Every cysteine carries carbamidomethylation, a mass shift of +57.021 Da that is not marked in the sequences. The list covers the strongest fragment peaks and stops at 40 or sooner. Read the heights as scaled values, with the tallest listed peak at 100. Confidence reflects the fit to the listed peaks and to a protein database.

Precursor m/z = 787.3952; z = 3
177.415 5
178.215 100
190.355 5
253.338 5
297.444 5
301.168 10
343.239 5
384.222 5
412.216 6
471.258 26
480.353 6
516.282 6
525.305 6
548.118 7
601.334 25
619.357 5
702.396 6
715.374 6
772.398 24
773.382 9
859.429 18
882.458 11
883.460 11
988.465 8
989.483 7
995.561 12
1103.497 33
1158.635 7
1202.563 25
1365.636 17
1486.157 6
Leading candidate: DLK(+114.04)PSNILYVDESGNPESIR [99%]
Formula: C101H162N28O37; Calculated monoisotopic mass: 2359.1656 Da; Mass error: -0.8 ppm; Matched intensity: 56%; Protein match: Ribosomal protein S6 kinase alpha-3 (RPS6KA3, P51812); Taxon: Homo sapiens; Neutral mass: 2359.164 Da; Order not fixed by the main ion series: D1-K3, P4-I7, P16-R20
Peak assignments:
| m/z | ion |
|---|---|
| 301.168 | y_5²⁺ |
| 471.258 | b_3 |
| 525.305 | internal PSNIL |
| 601.334 | y_5 |
| 715.374 | y_6 |
| 772.398 | y_7 |
| 859.429 | y_8 |
| 882.458 | b_7 |
| 883.460 | b_7 M+1 |
| 988.465 | y_9 |
| 995.561 | b_8 |
| 1103.497 | y_10 |
| 1158.635 | b_9 |
| 1202.563 | y_11 |
| 1365.636 | y_12 |

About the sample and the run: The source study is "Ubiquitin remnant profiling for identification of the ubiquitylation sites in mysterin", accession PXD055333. The sample was sourced from Homo sapiens. Cleaved with trypsin. Which instrument and fragmentation? Orbitrap Fusion Lumos and HCD.